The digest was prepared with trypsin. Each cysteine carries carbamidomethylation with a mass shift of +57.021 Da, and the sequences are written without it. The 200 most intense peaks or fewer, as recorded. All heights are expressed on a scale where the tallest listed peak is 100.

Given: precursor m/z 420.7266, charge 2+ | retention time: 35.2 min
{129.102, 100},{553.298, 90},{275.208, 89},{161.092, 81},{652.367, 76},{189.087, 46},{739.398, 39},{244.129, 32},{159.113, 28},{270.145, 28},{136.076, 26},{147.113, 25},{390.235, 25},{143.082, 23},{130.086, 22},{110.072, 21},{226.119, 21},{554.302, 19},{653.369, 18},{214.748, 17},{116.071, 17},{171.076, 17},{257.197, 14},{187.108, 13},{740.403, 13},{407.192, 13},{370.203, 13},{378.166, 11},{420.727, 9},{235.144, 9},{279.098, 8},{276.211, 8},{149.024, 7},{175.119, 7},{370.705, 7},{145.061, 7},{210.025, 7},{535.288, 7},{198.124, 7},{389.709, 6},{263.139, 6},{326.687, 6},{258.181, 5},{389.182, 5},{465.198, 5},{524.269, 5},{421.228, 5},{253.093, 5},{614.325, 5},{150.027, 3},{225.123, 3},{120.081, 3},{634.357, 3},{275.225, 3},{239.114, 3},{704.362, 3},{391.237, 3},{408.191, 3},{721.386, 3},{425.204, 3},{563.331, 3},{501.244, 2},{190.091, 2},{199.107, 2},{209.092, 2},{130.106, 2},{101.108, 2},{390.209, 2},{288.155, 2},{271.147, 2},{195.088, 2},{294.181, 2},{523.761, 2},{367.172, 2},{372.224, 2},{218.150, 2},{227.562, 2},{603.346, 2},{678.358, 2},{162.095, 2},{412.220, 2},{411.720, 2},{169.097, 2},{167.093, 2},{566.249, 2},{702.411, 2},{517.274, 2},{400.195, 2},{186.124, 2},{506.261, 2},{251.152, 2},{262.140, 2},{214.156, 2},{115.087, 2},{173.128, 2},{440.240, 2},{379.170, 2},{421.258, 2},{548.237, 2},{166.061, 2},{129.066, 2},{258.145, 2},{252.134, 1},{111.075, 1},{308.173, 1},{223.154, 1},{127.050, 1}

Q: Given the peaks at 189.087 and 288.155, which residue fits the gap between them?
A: Observed difference: 99.068. Matching residue: valine (V). Residue mass: 99.068.

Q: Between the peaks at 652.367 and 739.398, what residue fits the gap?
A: The step is 87.031; serine (S) has residue mass 87.032 and matches it.

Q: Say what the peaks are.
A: imm. K = 101.108; y_1-H2O = 129.102; y_1-NH3 = 130.086; y_1-H2O 13C = 130.106; imm. Y = 136.076; y_1 = 147.113; int. SV-CO = 159.113; a_2 = 161.092; a_2 13C = 162.095; int. SV-H2O = 169.097; b_2-H2O = 171.076; int. SV = 187.108; b_2 = 189.087; b_2 13C = 190.091; int. VY-CO = 235.144; int. DK = 244.129; y_2-H2O = 257.197; y_2-NH3 = 258.181; int. VY = 263.139; b_3-H2O = 270.145; b_3-H2O 13C = 271.147; y_2 = 275.208; y_2 13C = 276.211; int. YD = 279.098; b_3 = 288.155; y_5²⁺ = 326.687; y_6²⁺ = 370.203; y_6²⁺ 13C = 370.705; y_3-H2O = 372.224; int. VYD = 378.166; int. VYD 13C = 379.170; y_3 = 390.235; y_3 13C = 391.237; int. YDK = 407.192; prec-H2O²⁺ = 411.720; prec-H2O²⁺ 13C = 412.220; prec²⁺ = 420.727; prec²⁺ 13C = 421.228; int. SVYD = 465.198; int. VYDK = 506.261; y_4-H2O = 535.288; b_5-H2O = 548.237; y_4 = 553.298; y_4 13C = 554.302; b_5 = 566.249; y_5-H2O = 634.357; y_5 = 652.367; y_5 13C = 653.369; y_6-H2O = 721.386; y_6 = 739.398; y_6 13C = 740.403

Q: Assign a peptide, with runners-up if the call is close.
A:
#1 TSVYDKK - 99%

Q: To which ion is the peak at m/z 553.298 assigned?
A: m/z 553.298 is labelled y_4, which refers to the last 4 residues (YDKK), charge 1+.

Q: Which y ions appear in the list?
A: y1, y2, y3, y4, y5 and y6.

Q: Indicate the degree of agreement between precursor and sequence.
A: The computed m/z is 420.7267; the error is therefore -0.3 ppm.

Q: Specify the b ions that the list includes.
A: b2, b3 and b5.